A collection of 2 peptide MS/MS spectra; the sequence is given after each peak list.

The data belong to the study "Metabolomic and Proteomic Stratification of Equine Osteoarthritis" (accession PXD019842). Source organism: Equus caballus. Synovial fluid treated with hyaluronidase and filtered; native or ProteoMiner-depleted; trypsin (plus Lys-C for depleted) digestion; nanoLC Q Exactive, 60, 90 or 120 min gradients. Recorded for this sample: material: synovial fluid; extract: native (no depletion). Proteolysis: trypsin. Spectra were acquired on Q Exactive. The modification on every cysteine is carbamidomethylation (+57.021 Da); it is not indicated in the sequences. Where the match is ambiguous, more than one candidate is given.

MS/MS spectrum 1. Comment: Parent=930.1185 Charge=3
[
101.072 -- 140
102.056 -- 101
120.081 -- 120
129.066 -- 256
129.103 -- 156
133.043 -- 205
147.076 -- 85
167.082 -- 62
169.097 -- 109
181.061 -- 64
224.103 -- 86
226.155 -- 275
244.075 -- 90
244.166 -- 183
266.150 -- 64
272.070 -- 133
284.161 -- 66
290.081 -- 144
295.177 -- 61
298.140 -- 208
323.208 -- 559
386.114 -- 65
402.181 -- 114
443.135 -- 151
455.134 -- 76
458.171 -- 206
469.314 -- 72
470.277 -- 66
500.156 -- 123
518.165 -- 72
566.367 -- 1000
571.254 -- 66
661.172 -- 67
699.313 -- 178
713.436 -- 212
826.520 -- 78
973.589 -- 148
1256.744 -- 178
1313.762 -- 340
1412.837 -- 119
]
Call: KECNGCPAECLGVGPSVFIFPPKPK (confidence 0.90)
Monoisotopic mass: 2787.3546 Da | Specificity: one end was not made by the enzyme
Peak labels:
244.166  y2
469.314  y4
566.367  y5
713.436  y6
826.520  y7
973.589  y8
1256.744  y11
1313.762  y12
1412.837  y13
129.103  y1-H2O
226.155  y2-H2O
266.150  PSV-H2O internal
284.161  PSV internal
298.140  PAE internal
323.208  PPK internal
458.171  CPAE internal
470.277  FPPK internal
571.254  PAECL internal
102.056  immonium E
120.081  immonium F
133.043  immonium C(cam)

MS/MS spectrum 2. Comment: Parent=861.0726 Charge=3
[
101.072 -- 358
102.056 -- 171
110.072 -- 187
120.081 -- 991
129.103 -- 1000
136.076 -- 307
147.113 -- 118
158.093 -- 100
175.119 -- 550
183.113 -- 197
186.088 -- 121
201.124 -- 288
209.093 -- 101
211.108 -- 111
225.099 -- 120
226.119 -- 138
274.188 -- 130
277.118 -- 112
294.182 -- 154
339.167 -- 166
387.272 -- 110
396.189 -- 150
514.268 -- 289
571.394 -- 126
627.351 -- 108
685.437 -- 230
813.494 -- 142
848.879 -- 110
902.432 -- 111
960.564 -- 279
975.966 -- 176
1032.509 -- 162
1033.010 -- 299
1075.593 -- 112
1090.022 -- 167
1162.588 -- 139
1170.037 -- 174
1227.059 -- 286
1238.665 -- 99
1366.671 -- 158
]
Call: KNCDLFEEVGEYDFQNALIVR, carrying a sodium ion in place of a proton (+21.982 Da) at an undetermined site (confidence 0.90)
Peak labels:
175.119  y1
274.188  y2
387.272  y3
571.394  y5
685.437  y6
813.494  y7
960.564  y8
1075.593  y9
1238.665  y10
902.432  y15²⁺
975.966  y16²⁺
1032.509  y17²⁺
1090.022  y18²⁺
1170.037  y19²⁺
1227.059  y20²⁺
158.093  y1-NH3
226.119  b2-NH3
186.088  NA internal
277.118  FE internal
101.072  immonium Q
102.056  immonium E
120.081  immonium F
136.076  immonium Y
1033.010  y17²⁺ 13C